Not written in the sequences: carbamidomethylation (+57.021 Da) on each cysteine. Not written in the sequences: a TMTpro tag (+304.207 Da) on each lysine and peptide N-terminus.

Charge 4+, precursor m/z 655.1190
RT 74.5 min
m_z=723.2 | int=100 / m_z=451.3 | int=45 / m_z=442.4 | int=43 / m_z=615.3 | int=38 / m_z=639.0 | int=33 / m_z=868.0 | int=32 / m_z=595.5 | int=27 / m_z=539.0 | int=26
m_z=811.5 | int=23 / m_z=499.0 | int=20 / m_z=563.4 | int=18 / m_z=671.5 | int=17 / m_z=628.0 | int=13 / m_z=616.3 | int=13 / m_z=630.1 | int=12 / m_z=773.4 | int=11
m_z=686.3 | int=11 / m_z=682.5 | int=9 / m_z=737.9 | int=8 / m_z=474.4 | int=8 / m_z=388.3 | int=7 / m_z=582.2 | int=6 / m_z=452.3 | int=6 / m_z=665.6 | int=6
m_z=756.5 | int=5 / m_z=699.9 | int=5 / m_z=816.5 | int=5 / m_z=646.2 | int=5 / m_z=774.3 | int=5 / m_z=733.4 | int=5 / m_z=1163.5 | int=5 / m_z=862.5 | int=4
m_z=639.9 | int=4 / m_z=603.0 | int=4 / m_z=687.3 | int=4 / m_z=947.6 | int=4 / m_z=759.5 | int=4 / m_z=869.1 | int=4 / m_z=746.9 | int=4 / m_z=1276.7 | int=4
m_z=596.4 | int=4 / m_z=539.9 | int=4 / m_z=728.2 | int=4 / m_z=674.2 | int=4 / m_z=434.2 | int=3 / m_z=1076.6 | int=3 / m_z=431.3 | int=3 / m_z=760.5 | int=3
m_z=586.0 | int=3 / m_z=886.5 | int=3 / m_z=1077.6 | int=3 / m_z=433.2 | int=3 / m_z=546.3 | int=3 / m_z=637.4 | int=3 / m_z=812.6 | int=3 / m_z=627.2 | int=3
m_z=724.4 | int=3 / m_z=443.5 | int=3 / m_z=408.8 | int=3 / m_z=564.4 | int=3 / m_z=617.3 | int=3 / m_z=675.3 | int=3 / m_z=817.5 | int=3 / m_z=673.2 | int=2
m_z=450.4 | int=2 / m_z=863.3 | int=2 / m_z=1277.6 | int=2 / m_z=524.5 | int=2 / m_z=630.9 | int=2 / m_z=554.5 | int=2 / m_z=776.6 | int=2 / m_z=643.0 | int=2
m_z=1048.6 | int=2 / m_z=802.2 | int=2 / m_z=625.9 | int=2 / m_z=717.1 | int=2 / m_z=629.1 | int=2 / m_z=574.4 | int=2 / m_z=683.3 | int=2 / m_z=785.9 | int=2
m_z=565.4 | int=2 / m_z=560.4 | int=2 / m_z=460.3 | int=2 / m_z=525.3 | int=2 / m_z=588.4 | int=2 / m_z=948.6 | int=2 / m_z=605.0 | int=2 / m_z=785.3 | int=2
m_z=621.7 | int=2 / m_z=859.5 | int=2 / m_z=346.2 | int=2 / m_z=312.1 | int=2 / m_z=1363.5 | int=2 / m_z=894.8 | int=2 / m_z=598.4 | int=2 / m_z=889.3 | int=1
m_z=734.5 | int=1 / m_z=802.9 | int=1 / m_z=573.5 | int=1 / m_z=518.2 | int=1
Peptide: EWLEGEDLSEELKK, probability 99%
Modified residues: only the fixed ones | Theoretical neutral mass: 2616.4468 Da | Error: +0.0 ppm | Observed mass: 2616.447 Da | Stretches of unproven order: E1-L3, G5-E6
Matched peaks:
y2²⁺	442.4
y1	451.3
y1 iso1	452.3
y3²⁺	499.0
y4²⁺	563.4
y5²⁺	628.0
b8-H2O²⁺	630.1
b8²⁺	639.0
y6²⁺	671.5
b9²⁺	682.5
y7²⁺	728.2
b3	733.4
b3 iso1	734.5
b11²⁺	811.5
b4	862.5
b4 iso1	863.3
b12²⁺	868.0
b6	1048.6
b7	1163.5
b8	1276.7
b8 iso1	1277.6

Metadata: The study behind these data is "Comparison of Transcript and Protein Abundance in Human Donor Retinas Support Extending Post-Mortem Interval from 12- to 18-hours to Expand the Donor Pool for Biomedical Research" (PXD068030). The biological material was derived from Homo sapiens. Sample details: material: retina (macular punch inferior to fovea); mixed in multiplex: post-mortem interval 12 h and 18 h, 7 donors; fraction: high pH fraction 26% acetonitrile. The digesting enzyme was trypsin. Fragmentation by CID; spectra measured on Orbitrap Eclipse. Fragment tolerance: 0.5 m/z.